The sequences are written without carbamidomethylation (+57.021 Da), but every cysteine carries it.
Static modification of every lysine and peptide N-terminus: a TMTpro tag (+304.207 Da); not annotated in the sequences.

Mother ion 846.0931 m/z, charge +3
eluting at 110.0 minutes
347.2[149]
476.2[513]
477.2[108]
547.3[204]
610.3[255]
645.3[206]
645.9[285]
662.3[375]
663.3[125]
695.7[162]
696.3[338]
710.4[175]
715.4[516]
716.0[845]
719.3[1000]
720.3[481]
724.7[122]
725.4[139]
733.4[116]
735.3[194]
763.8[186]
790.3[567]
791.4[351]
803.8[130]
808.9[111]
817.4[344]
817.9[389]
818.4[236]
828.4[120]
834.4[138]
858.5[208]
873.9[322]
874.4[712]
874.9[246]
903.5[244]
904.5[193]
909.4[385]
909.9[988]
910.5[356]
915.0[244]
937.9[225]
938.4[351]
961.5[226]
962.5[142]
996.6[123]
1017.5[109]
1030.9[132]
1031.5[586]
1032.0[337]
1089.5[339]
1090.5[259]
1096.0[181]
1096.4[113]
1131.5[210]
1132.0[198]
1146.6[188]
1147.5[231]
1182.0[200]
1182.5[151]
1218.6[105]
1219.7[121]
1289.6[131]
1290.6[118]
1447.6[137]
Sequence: ADDELLQEATGWLAGWEATR
Confidence in the match: almost certain
Elemental formula: C106[13C]7H171N27[15N]2O37
Theoretical neutral mass: 2535.2566 Da
Bonds covered: 11 of 19
Source protein: Nuclease SbcCD subunit C (KY5_0430c, A0A291Q1S1)
Location: 420-439
Protein's organism: Streptomyces formicae
Peak assignments: 347.2: y3 | 476.2: y4 | 477.2: y4 isotope | 645.3: y5-NH3 or b9++ | 662.3: y5 | 663.3: y5 isotope | 696.3: b10++ | 715.4: b11-H2O++ or y13-H2O++ | 719.3: y6 | 720.3: y6 isotope | 724.7: y13++ or b11++ | 735.3: b4 | 790.3: y7 | 791.4: y7 isotope | 817.9: b12++ | 874.4: b13++ | 903.5: y8 | 909.9: b14++ | 938.4: b15++ | 961.5: b6 | 962.5: b6 isotope | 1031.5: b16++ | 1089.5: y9 or b7 | 1096.0: b17++ | 1146.6: y10 | 1218.6: b8 | 1289.6: b9 | 1290.6: b9 isotope | 1447.6: y13 or b11

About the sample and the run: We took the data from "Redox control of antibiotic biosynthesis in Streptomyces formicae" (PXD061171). Sample source (organism): Streptomyces formicae. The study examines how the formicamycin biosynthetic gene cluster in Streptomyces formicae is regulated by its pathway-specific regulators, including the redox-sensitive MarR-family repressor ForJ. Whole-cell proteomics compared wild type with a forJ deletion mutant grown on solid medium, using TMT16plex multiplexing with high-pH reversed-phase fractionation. Experimental condition: material: whole-cell biomass; medium: SFM agar; time: 5 days growth. Protease: trypsin. MS2 spectra: CID, acquired on Orbitrap Eclipse. Fragment m/z values are accurate only to about 0.5.